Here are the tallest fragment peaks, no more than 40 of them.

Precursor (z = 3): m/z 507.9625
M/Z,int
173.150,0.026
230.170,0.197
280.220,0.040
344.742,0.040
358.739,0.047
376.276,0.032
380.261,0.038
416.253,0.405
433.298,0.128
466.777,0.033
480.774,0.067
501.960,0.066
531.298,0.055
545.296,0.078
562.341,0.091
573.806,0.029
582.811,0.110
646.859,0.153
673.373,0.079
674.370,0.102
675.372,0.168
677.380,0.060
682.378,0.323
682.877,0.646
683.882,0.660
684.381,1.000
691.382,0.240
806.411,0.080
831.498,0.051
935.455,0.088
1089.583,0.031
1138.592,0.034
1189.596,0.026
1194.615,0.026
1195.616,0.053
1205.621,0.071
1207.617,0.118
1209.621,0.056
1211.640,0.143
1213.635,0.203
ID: [+229.1629]-K[+229.1629]EDEEGK[+229.1629] (prob. 99%)
PTMs: a TMT 6/10/11-plex tag on the N-terminus, a TMT 6/10/11-plex tag on K1 and a TMT 6/10/11-plex tag on K7
Precursor error: +0.1 ppm
Cleavages seen: 6 of 6
Source protein: Translocation protein SEC62 (Sec62, Q8BU14)
Position in protein: 318-324
Precursor neutral mass: 1520.866 Da
Residues the ladder does not order: none
Fragment matches:
376.28	y1
433.30	y2
562.34	y3
691.38	y4
806.41	y5
935.46	y6
358.74	b2²⁺
831.50	b3
416.25	b3²⁺
480.77	b4²⁺
1089.58	b5
545.30	b5²⁺
573.81	b6²⁺
673.37	y4-H2O
501.96	prec-H2O³⁺
230.17	whole tag

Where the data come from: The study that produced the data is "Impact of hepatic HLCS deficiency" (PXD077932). The sample was sourced from Mus musculus. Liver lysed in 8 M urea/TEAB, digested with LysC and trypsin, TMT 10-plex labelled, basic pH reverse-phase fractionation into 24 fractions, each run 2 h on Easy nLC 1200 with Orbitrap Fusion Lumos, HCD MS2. Sample conditions: run type: fraction series; material: liver; genotype: Hlcs floxed; time: 24 h fasted; tmt mix: eGFP-injected control and iCre-injected Hlcs liver knockout; fraction: 16. Digestion of the proteins employed trypsin. Mass spectrometer: Orbitrap Fusion Lumos. Fragmentation method: HCD.